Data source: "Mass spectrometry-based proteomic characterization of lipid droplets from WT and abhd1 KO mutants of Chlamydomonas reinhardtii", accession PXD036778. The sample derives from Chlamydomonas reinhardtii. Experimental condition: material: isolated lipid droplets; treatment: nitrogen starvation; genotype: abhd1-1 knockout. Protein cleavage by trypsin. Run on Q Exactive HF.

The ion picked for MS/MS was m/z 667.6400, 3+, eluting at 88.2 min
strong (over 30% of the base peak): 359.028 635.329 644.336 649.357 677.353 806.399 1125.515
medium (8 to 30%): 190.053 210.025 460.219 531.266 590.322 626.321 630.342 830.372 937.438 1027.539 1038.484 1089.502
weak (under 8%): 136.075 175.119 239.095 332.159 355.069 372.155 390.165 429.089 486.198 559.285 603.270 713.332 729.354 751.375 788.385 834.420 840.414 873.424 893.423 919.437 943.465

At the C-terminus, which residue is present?
Arginine, R.

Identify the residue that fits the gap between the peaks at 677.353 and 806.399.
A difference of 129.046 is observed; it matches glutamate (E), residue mass 129.043.

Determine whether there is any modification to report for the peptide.
Yes, the peptide carries acetylation on the N-terminus and oxidation on M1.

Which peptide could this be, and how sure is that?
(+42.01)-M(+15.99)QPAYQVSTMESSSGLAR, probability 99%

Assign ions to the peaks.
mz,ion
175.119,y1
590.322,y6
677.353,y7
806.399,y8
937.438,y9
1038.484,y10
1125.515,y11
190.053,b1
486.198,b4
788.385,y8-H2O
919.437,y9-H2O
460.219,y9-H2O^2
332.159,PAY internal
559.285,PAYQV internal
136.075,Imm-Y

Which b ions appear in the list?
b1 and b4.

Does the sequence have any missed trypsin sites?
There are none.